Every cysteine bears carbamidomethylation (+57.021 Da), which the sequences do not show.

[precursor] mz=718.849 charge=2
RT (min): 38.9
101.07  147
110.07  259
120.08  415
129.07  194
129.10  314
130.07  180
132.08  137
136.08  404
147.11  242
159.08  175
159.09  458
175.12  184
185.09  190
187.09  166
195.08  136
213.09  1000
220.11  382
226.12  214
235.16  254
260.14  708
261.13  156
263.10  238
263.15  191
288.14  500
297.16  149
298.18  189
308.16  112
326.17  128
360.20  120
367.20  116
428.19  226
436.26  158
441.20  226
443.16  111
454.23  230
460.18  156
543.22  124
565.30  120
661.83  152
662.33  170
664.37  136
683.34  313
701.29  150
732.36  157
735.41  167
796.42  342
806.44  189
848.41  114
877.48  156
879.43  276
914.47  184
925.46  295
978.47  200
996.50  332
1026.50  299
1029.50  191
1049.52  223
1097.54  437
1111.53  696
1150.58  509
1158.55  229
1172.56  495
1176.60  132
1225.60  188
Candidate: [Delta:H(2)C(2)]-EGLDAELTQSGYK, probability 0.85; or none of these, probability 0.15
Modifications: an acetaldehyde adduct on the N-terminus
Calculated monoisotopic mass: 1435.6831 Da
Intensity explained: 34%
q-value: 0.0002
Observed mass: 1435.683 Da
Fragment annotation:
b2: 213.09
y10: 1111.53
imm(Y): 136.08
y7: 796.42
y9: 996.50
y1-H2O: 129.10
y6: 683.34
y8: 925.46
y1: 147.11
y4: 454.23
b4: 441.20
a2: 185.09
a3: 298.18
imm(Q): 101.07
b2-H2O: 195.08
b3: 326.17
y3: 367.20
b3-H2O: 308.16

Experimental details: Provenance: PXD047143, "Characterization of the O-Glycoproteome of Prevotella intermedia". Source organism: Prevotella intermedia ATCC 25611 = DSM 20706. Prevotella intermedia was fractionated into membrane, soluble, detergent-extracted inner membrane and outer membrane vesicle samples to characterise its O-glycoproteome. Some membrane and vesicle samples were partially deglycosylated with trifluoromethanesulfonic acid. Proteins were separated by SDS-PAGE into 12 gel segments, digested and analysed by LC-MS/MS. The enzyme used for digestion was trypsin. Data were collected on Orbitrap Fusion Lumos.